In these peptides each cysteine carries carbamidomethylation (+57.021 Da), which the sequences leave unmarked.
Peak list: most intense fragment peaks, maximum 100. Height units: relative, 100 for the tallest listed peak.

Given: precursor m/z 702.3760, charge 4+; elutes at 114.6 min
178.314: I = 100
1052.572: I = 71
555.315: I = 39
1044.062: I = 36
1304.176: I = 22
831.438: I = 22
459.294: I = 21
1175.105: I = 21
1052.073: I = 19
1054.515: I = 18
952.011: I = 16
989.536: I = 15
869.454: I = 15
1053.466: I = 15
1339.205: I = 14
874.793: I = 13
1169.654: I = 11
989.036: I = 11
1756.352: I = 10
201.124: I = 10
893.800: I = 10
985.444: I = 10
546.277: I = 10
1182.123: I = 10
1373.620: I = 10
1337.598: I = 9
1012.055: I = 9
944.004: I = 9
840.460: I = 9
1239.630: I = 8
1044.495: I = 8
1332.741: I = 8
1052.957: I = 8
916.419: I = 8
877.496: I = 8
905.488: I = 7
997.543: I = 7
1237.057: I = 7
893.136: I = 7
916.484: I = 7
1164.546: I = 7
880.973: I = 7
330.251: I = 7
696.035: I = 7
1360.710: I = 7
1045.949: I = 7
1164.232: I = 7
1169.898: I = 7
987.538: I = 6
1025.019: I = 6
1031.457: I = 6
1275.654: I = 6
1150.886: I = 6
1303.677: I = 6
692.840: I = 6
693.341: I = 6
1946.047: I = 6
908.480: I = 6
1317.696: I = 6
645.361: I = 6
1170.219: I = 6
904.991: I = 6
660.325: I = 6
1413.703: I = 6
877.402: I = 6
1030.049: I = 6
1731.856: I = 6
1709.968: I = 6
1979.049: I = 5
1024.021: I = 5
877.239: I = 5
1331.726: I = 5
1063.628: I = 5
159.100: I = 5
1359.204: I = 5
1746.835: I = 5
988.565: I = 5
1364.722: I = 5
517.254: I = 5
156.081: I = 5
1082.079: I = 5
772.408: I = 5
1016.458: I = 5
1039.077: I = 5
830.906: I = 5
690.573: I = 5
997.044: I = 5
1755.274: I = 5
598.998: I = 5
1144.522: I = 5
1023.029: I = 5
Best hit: LAKEEGWLAEHMLILGITNPEGEKK
How sure: fairly high, 90%
Other candidates: nothing close
Mods: none | Formula: C126H204N32O38S | Calculated mass: 2805.4735 Da | Precursor error: +0.5 ppm | Matched intensity: 24% | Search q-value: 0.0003 | Protein match: Phosphoenolpyruvate carboxykinase, cytosolic [GTP] (PCK1, P35558) | Location: 254-278 | Taxon: Homo sapiens | Precursor neutral mass: 2805.475 Da
Matched peaks:
y15++ 840.460
y16++ 904.991
y18++ 997.044
y23+++ 874.793
z18++ 989.036
z19++ 1082.079
z21++ 1175.105
z22++ 1239.630
z23++ 1303.677
z23+++ 869.454
c3 330.251
c4 459.294
c6 645.361
c7 831.438
c18++ 1012.055
c21++ 1182.123
c24++ 1339.205
c24+++ 893.136
y9-H2O 997.543
b17-H2O++ 944.004
y16++ iso1 905.488
z18++ iso1 989.536

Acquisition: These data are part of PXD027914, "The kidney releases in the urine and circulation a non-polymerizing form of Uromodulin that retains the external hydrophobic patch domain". Sampled organism(s): Homo sapiens. The sample: method: Orbitrap Fusion Lumos, trypsin digest, EThcD. Digestion protease: trypsin. These are EThcD spectra.